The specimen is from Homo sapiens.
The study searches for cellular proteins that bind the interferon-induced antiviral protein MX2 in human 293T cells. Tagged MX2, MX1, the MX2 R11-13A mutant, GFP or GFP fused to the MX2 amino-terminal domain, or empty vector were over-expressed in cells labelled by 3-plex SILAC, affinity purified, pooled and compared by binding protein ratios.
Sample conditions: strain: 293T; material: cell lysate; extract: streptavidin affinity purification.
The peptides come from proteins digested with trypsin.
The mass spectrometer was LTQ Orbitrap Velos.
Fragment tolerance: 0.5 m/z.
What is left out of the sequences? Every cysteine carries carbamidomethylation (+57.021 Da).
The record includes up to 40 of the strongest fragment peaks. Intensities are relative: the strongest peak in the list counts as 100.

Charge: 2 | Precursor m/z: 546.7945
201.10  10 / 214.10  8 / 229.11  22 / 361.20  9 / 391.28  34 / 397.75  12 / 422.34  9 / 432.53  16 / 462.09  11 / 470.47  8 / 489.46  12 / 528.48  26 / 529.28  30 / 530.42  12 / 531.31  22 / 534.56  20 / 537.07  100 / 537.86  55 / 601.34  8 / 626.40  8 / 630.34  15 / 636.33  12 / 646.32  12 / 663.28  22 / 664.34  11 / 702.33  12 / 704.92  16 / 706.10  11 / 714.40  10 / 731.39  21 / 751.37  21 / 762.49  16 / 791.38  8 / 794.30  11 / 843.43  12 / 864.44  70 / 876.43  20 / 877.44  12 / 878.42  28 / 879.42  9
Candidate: VELDNMPLR[Label:13C(6)] - 0.99
PTMs: a heavy SILAC label on R9; Mass error: +0.4 ppm; Order not fixed by the main ion series: V1-E2, N5-M6, P7-R9
Fragment assignments: 201.10 = a2, 229.11 = b2, 391.28 = y3, 636.33 = y5, 702.33 = b6, 751.37 = y6, 864.44 = y7